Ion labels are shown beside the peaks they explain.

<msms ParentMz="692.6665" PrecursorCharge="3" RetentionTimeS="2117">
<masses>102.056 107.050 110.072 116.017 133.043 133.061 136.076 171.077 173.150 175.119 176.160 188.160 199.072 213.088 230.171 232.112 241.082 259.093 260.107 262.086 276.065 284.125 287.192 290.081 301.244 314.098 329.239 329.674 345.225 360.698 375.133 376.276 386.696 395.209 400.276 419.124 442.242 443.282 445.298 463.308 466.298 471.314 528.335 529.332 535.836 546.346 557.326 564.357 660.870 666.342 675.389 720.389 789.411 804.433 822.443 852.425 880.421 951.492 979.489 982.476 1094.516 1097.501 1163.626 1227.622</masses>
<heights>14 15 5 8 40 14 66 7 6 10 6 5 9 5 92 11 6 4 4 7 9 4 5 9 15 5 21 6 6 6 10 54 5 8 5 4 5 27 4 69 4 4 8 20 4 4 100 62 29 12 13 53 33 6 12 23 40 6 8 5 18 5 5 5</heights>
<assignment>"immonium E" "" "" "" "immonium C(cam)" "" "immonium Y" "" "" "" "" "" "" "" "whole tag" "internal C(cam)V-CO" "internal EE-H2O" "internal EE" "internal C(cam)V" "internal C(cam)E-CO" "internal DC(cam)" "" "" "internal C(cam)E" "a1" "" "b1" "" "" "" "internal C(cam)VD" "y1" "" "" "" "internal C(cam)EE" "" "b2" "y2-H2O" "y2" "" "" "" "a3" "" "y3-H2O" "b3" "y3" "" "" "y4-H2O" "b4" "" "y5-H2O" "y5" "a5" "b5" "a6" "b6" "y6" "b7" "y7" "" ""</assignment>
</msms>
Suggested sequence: (tmt)-VNNYC(cam)VDC(cam)EETSK(tmt)
Confidence in the match: very strong, 99%
PTMs: a TMT 6/10/11-plex tag on the N-terminus, carbamidomethylation on C5, carbamidomethylation on C8 and a TMT 6/10/11-plex tag on K13 | Calculated monoisotopic mass: 2074.9705 Da | Precursor error: +3.4 ppm | Explained intensity: 77% | Cleavages seen: 11 of 12 | Taxon: Mus musculus | Residues whose order the peaks leave open: none

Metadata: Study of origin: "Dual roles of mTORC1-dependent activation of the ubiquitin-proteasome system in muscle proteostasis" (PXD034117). Sample species: Mus musculus. Sample details: material: skeletal muscle. The protein sample was treated with trypsin for digestion. Tandem mass spectra were obtained on Q Exactive HF.